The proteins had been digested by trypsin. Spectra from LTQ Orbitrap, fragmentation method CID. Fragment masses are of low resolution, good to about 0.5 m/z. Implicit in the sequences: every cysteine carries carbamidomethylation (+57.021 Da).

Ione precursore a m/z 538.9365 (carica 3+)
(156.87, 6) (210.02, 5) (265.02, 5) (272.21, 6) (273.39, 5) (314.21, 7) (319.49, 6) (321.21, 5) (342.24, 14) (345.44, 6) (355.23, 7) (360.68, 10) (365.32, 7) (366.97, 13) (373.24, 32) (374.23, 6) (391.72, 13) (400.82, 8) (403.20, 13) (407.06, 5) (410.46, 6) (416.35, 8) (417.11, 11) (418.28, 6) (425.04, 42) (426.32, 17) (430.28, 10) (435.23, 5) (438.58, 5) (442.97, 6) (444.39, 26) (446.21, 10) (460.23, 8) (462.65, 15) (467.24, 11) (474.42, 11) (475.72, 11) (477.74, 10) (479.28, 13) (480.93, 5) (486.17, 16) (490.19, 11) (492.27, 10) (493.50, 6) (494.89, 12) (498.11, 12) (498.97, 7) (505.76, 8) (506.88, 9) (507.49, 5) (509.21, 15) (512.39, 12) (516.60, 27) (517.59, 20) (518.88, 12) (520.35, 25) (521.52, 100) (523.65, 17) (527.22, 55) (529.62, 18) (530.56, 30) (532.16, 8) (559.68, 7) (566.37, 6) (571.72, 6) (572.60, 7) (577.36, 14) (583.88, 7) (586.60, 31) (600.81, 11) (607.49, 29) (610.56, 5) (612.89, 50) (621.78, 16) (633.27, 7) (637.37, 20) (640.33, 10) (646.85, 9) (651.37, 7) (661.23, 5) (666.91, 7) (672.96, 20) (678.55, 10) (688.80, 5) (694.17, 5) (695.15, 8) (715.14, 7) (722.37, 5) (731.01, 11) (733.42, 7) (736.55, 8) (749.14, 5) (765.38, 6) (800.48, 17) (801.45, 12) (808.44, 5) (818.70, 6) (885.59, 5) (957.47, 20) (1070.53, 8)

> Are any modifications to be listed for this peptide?
No modifications to list.

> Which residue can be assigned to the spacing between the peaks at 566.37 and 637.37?
The residue mass of alanine (A) is 71.04, which matches the gap of 71.00.

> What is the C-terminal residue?
That is arginine (R).

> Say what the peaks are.
272.21 y2 | 355.23 y3-18 | 373.24 y3 | 374.23 y3 isotope | 403.20 b3 | 426.32 y4-18 | 444.39 y4 | 479.28 b7^2 | 490.19 y8^2 | 566.37 b4 | 577.36 b9-18^2 | 586.60 b9^2 | 612.89 b10-18^2 | 621.78 b10^2 | 637.37 b5 | 957.47 b7 | 1070.53 b8

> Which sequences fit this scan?
RVFYACCLTATPR - firm, 99%